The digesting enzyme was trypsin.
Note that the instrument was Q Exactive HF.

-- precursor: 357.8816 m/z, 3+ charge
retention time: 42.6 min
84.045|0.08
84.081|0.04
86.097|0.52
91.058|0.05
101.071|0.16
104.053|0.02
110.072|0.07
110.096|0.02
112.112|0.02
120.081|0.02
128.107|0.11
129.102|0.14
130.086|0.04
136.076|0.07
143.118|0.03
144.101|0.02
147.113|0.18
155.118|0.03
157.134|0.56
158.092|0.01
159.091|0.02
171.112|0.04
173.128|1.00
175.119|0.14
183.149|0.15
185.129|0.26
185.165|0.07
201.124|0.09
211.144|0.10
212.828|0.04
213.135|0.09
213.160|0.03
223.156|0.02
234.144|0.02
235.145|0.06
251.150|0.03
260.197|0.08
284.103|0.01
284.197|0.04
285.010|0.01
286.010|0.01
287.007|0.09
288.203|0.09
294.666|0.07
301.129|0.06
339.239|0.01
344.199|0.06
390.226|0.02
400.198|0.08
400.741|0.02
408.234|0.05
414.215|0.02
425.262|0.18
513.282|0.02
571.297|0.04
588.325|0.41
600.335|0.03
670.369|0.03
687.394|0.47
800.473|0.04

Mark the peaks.
175.119 is y1+; 288.203 is y2+; 425.262 is y3+; 213.135 is y3++; 588.325 is y4+; 294.666 is y4++; 687.394 is y5+; 344.199 is y5++; 800.473 is y6+; 400.741 is y6++; 201.124 is b2+; 158.092 is y1-NH3+; 408.234 is y3-NH3+; 571.297 is y4-NH3+; 670.369 is y5-NH3+; 173.128 is a2+; 143.118 is int(VA-CO); 157.134 is int(AI-CO); 171.112 is int(VA); 185.129 is int(AI); 185.165 is int(IV-CO); 213.160 is int(IV); 223.156 is int(HI-CO); 251.150 is int(HI); 284.197 is int(VAI); 301.129 is int(YH); 400.198 is int(VYH); 414.215 is int(YHI); 513.282 is int(IVYH); 86.097 is immonium L/I; 110.072 is immonium H; 136.076 is immonium Y

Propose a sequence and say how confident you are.
TVAIVYHIR 0.99

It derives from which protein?
Sushi domain-containing protein (DPMN_100300, A0A9D4LH93), residues 83 to 91.

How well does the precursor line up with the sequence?
Expected m/z 357.8818; deviation -0.6 ppm.

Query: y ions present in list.
y1, y2, y3, y4, y5 and y6.